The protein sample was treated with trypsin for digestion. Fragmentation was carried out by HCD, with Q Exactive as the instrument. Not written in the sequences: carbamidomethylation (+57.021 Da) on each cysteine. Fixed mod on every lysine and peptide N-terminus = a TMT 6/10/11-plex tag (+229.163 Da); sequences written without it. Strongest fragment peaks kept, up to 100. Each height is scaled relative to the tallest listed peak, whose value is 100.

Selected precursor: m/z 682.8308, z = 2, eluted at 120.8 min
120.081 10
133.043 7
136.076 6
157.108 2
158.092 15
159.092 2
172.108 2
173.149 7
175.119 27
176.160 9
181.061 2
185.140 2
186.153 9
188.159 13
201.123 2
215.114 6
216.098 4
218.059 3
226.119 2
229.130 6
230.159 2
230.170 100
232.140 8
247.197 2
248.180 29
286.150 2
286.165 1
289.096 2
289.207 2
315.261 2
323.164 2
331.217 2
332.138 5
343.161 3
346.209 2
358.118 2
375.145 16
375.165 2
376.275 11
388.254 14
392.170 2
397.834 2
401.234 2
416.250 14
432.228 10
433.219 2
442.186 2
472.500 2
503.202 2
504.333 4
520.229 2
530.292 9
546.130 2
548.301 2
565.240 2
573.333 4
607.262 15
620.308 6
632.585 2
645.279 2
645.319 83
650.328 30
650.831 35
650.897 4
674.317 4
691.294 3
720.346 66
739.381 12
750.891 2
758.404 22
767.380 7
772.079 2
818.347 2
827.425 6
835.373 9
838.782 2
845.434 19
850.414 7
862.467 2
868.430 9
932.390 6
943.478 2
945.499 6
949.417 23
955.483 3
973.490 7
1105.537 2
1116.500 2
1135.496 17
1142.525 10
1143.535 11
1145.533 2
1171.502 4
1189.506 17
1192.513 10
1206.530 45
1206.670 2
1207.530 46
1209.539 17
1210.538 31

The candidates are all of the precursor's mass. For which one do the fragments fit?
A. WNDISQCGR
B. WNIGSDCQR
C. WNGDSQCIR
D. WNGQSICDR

WNDISQCGR (A). Matching the b and y ions to the spectrum gives 14 for A, 5 for B, 5 for C and 5 for D.

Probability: 0.99
Fragment assignments:
m/z 230.17: intact tag
m/z 645.32: b3
m/z 720.35: y6
m/z 175.12: y1
m/z 949.42: y8
m/z 758.40: b4
m/z 845.43: b5
m/z 375.15: y3-NH3
m/z 158.09: y1-NH3
m/z 607.26: y5
m/z 388.25: a1
m/z 416.25: b1
m/z 530.29: b2
m/z 835.37: y7
m/z 232.14: y2
m/z 133.04: Imm-C(cam)
m/z 973.49: b6
m/z 932.39: y8-NH3
m/z 827.43: b5-H2O
m/z 215.11: y2-NH3
m/z 945.50: a6
m/z 674.32: prec-NH3^2+
m/z 343.16: internal-NDI
m/z 955.48: b6-H2O
m/z 1116.50: b7-NH3
m/z 520.23: y4
m/z 818.35: y7-NH3
m/z 503.20: y4-NH3
m/z 392.17: y3
m/z 159.09: Imm-W
m/z 157.11: y1-H2O